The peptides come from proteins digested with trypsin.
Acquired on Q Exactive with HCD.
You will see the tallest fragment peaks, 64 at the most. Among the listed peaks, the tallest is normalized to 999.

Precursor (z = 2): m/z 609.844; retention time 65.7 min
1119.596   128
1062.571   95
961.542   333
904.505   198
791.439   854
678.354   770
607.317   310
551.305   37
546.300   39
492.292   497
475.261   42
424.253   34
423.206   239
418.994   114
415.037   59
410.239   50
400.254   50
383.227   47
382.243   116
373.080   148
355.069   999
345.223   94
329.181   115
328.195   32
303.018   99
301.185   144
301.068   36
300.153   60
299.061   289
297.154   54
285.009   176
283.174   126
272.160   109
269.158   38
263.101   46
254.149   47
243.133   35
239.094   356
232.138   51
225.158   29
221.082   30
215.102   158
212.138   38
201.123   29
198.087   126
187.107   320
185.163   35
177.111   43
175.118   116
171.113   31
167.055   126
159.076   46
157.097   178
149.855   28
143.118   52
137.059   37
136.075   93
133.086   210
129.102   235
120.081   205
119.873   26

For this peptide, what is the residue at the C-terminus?
R, arginine.

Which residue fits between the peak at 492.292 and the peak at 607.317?
The spacing comes out at 115.025. That corresponds to aspartate (D), residue mass 115.027.

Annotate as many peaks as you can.
175.118 → y1+ +R
232.138 → y2+ +G
345.223 → y3+ +L
492.292 → y4+ +F
607.317 → y5+ +D
678.354 → y6+ +A
791.439 → y7+ +L
961.542 → y9+ +GL
157.097 → b2+ +VG
328.195 → y3-NH3+
475.261 → y4-NH3+
551.305 → y11-H2O++
297.154 → b4-H2O+
410.239 → b5-H2O+
129.102 → a2+
143.118 → internal GL-CO
159.076 → internal GT
171.113 → internal GL
254.149 → internal TGL-H2O
263.101 → internal DF
272.160 → internal TGL
300.153 → internal LAD
329.181 → internal GTGL
120.081 → immonium F

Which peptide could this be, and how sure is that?
VGTGLLADFLGR
Posterior probability: 99%

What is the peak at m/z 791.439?
The ion y7+ gives the peak at m/z 791.439; it corresponds to the last 7 residues (LADFLGR), charge 1+.

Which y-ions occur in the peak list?
y1, y2, y3, y4, y5, y6, y7 and y9.